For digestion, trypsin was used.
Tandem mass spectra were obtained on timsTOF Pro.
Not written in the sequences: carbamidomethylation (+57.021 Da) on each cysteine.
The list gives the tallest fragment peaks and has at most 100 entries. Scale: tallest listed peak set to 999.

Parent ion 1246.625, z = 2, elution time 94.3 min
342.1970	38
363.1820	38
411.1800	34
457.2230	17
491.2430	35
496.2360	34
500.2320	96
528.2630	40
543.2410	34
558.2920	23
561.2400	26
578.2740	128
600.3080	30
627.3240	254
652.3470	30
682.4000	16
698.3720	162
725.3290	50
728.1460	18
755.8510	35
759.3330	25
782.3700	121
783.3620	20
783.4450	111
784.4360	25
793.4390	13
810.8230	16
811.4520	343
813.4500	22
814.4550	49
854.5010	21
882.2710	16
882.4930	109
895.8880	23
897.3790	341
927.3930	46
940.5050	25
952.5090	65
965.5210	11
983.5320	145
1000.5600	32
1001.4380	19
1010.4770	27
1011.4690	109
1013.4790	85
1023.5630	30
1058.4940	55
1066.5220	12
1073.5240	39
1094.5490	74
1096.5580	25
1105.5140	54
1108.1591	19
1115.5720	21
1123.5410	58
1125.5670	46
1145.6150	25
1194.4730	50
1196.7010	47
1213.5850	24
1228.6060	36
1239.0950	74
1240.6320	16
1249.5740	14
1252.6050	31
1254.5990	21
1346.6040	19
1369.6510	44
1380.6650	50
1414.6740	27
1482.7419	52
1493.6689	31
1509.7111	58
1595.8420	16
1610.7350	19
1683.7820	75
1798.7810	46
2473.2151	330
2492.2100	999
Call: VADLEVALATEQEILN(deam)GFSQSEK
Match probability: 0.99
Chemical formula: C108H174N26O41
Monoisotopic mass: 2491.2330 Da
Bond coverage: 16 of 22
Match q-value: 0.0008
Precursor neutral mass: 2491.235 Da
Fragment assignments: 363.1820 = y3 | 491.2430 = y4 | 578.2740 = y5 | 725.3290 = y6 | 782.3700 = y7 | 897.3790 = y8 | 1010.4770 = y9 | 1123.5410 = y10 | 1252.6050 = y11 | 1380.6650 = y12 | 1509.7111 = y13 | 1610.7350 = y14 | 528.2630 = b5 | 627.3240 = b6 | 698.3720 = b7 | 811.4520 = b8 | 882.4930 = b9 | 983.5320 = b10 | 1240.6320 = b12 | 1369.6510 = b13 | 1482.7419 = b14 | 1595.8420 = b15 | 561.2400 = y5-NH3 | 793.4390 = b8-H2O | 965.5210 = b10-H2O | 1094.5490 = b11-H2O | 2492.2100 = parent | 457.2230 = int(DLEV) | 500.2320 = int(EQEI)